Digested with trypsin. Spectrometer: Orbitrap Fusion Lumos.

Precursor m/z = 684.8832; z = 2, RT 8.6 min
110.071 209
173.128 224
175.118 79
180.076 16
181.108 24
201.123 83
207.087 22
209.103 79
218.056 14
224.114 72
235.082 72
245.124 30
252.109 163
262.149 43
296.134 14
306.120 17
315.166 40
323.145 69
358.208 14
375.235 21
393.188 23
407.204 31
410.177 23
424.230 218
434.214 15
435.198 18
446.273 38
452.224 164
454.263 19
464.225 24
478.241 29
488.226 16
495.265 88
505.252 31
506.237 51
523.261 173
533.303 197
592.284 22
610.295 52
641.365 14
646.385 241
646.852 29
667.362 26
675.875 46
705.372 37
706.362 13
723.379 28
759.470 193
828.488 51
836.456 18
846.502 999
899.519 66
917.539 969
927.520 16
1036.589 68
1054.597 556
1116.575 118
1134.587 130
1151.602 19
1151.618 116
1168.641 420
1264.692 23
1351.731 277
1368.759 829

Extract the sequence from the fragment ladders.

Precursor record: m/z 684.8832 | charge 2+ | neutral mass 1367.752 Da.

Reading from the C-terminal end, the y series starts at water plus a proton (19.018):
y1 175.118: +156.100 = R
y2 262.149: +87.031 = S
y3 375.235: +113.086 = L/I
y4 446.273: +71.038 = A
y5 533.303: +87.030 = S
y6 646.385: +113.082 = L/I
y7 759.470: +113.085 = L/I
y8 846.502: +87.032 = S
y9 917.539: +71.037 = A
y10 1054.597: +137.058 = H
y11 1168.641: +114.044 = N
Going from the last y ion to the whole peptide (MH+): 200.12 = a gap that may be L/I + S, or T + V (this step gives no order)

b ions in order from the N-terminus, measured from a proton (1.007):
b2 201.123: +200.116 = a gap that may be L/I + S, or T + V (this step gives no order)
b3 315.166: +114.043 = N
b4 452.224: +137.058 = H
b5 523.261: +71.037 = A
b6 610.295: +87.034 = S
b7 723.379: +113.084 = L/I
b8 836.456: +113.077 = L/I

Together the steps give [200.116 Da]NHASLLSALSR, with each open stretch written as its mass. I and L are not distinguished.

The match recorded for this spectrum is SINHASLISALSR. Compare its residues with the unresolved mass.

200.116 Da is SI, whose residues add up to 200.116.
Total: 1367.752 Da calculated, 1367.752 Da from the precursor.

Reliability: very strong, 99%
Fragment ions:
y1 175.12
y2 262.15
y3 375.24
y4 446.27
y5 533.30
y6 646.39
y7 759.47
y8 846.50
y9 917.54
y10 1054.60
y11 1168.64
y12++ 641.37
b2 201.12
b3 315.17
b4 452.22
b5 523.26
b6 610.30
b7 723.38
b8 836.46
y2-NH3 245.12
y3-NH3 358.21
y8-H2O 828.49
y10-H2O 1036.59
y11-NH3 1151.62
y12-NH3 1264.69
b4-H2O 434.21
b4-NH3 435.20
b5-H2O 505.25
b5-NH3 506.24
b6-H2O 592.28
b7-H2O 705.37
a2 173.13
a4 424.23
a5 495.27
precursor-H2O++ 675.88
precursor 1368.76
internal HA-CO 181.11
internal HA 209.10
internal NH-CO 224.11
internal NH 252.11
internal HAS 296.13
internal NHA 323.15
internal NHAS 410.18
immonium H 110.07